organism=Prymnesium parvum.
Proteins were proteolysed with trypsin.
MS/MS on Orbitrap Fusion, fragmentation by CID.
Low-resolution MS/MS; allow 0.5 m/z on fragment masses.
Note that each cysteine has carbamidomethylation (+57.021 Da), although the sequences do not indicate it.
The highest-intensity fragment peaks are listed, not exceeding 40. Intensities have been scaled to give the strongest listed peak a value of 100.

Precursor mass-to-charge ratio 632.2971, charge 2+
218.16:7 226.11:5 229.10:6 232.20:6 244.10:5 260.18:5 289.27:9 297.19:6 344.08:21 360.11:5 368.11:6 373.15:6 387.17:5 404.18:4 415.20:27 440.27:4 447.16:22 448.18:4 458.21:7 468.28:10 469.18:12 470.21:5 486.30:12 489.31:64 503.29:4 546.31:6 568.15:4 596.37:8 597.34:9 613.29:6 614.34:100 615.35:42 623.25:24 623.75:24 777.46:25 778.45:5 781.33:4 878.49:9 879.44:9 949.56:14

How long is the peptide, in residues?
Peptide length = 13 residues.

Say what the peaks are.
b2-H2O 226.11
y2 232.20
b2 244.10
b3-H2O 297.19
y3 360.11
b4-H2O 368.11
y4 447.16
y4 isotope 448.18
b5-H2O 469.18
y5 546.31
b7-H2O 613.29
b7-NH3 614.34
b7-NH3 isotope 615.35
prec-H2O++ 623.25
y8 777.46
y8 isotope 778.45
y9 878.49
y10 949.56

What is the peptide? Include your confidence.
ENAATGSSVSQGR
Match confidence: confident, 99%
Also possible: none close

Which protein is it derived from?
CSD domain-containing protein (AB1Y20_017748, A0AB34JN04), residues 301 to 313.

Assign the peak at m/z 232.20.
Ion: y2. m/z: 232.20. Corresponds to the last 2 residues (GR), charge 1+.

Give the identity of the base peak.
Assignment for m/z 614.34: b7-NH3, i.e. the first 7 residues (ENAATGS), charge 1+ after loss of ammonia.